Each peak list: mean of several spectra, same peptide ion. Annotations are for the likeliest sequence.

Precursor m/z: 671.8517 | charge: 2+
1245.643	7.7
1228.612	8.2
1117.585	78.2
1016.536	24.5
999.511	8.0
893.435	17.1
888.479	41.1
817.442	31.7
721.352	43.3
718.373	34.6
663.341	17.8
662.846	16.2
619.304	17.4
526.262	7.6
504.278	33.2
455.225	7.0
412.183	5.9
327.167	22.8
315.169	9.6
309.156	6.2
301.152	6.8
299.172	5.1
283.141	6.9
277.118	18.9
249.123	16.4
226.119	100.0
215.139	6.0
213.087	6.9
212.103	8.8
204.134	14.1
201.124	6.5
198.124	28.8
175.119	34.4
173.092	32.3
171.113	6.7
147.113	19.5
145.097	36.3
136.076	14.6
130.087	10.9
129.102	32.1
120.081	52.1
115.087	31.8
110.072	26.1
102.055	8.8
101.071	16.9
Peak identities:
mz,ion
175.12,y1 +R
504.28,y4 +TVE
619.30,y5 +D
718.37,y6 +V
817.44,y7 +V
888.48,y8 +A
1016.54,y9 +Q
1117.59,y10 +T
1245.64,y11 +Q
226.12,b2 +PQ
327.17,b3 +T
455.23,b4 +Q
526.26,b5 +A
999.51,y9-NH3
1228.61,y11-NH3
309.16,b3-H2O
198.12,a2
299.17,a3
662.85,precursor-H2O++
663.34,precursor-NH3++
171.11,internal AV
201.12,internal TV
283.14,internal TQA-H2O
301.15,internal TQA
101.07,imm Q
102.06,imm E
Putative IDs:
1. PQTQAVVDTVER (near certain, 99%)
Chemical formula: C56H95N17O21
Bonds covered: 9 of 11
Protein: Riboflavin synthase (ribC, P0AFU8)
Location: 186-197
Order taken from the database: T9-E11

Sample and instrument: The specimen is from Escherichia coli. Fragmentation type: HCD.